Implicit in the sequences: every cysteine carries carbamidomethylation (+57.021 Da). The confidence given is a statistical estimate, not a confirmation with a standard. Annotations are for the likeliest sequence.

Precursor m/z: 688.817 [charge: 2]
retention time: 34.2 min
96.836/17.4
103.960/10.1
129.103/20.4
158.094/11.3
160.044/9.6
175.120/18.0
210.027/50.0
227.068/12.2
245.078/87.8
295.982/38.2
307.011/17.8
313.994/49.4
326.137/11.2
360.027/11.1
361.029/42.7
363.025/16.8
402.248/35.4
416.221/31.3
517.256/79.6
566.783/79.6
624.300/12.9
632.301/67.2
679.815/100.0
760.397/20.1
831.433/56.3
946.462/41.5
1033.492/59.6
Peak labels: 158.09 = y1-NH3, 175.12 = y1, 227.07 = b2-H2O, 245.08 = b2, 326.14 = b3-H2O, 402.25 = y3, 416.22 = y7^2, 517.26 = y9^2, 566.78 = y10^2, 624.30 = y11^2, 632.30 = y5, 679.82 = precursor-H2O^2, 760.40 = y6, 831.43 = y7, 946.46 = y8, 1033.49 = y9
Candidate: EDVSDAKDDQVR
How sure: firm
Modified residues: none
Formula: C54H89N17O25
Bonds covered: 9 of 11
Precursor neutral mass: 1375.619 Da
Order taken from the database: Q10-V11

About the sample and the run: The protease here was trypsin. Acquisition was done on Q Exactive.